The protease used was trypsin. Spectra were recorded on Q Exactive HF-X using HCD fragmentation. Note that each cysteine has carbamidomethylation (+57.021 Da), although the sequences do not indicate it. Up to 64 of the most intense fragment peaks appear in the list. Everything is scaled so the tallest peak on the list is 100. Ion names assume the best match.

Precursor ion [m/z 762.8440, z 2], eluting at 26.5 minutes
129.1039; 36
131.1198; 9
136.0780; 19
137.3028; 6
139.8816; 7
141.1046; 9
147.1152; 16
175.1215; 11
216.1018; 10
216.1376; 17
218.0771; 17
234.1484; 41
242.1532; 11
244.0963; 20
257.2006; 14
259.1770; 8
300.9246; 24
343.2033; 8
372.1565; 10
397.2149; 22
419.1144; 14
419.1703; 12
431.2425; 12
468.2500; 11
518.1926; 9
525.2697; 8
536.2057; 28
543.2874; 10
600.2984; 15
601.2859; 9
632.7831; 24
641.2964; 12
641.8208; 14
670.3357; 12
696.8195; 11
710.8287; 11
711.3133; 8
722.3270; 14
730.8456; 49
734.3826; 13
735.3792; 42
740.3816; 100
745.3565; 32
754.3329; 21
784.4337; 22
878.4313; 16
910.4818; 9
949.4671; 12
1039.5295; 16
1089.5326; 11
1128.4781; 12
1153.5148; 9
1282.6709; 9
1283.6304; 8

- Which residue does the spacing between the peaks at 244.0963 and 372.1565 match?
  For a gap of 128.0602, the match is glutamine (Q), with residue mass 128.0586.

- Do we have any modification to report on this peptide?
  Yes. Modification list: oxidation on M5.

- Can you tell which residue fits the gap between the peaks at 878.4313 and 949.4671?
  It works out to 71.0358, which fits alanine (A) (residue mass 71.0371).

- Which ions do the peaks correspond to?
  147.1152 = y1, 234.1484 = y2, 397.2149 = y3, 468.2500 = y4, 670.3357 = y6, 878.4313 = y8, 949.4671 = y9, 1153.5148 = y11, 641.2964 = y12++, 244.0963 = b2, 372.1565 = b3, 1128.4781 = b11, 129.1039 = y1-H2O, 216.1376 = y2-H2O, 1089.5326 = y11-CH4SO, 632.7831 = y12-NH3++, 696.8195 = y13-H2O++, 419.1703 = b8-H2O++, 216.1018 = a2, 730.8456 = p-CH4SO++, 754.3329 = p-NH3++, 136.0780 = imm(Y)

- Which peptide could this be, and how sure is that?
  NEQGM[+15.9949]AHAAMAYSK
Posterior probability: 0.99

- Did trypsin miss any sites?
  Missed cleavages: none.

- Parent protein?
  3D-(3,5/4)-trihydroxycyclohexane-1,2-dione acylhydrolase (Decyclizing) (iolD, A0A1D2LCV4, Brochothrix thermosphacta), residues 64 to 77.

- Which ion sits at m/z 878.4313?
  m/z 878.4313, ion y8, the last 8 residues (HAAMAYSK), charge 1+.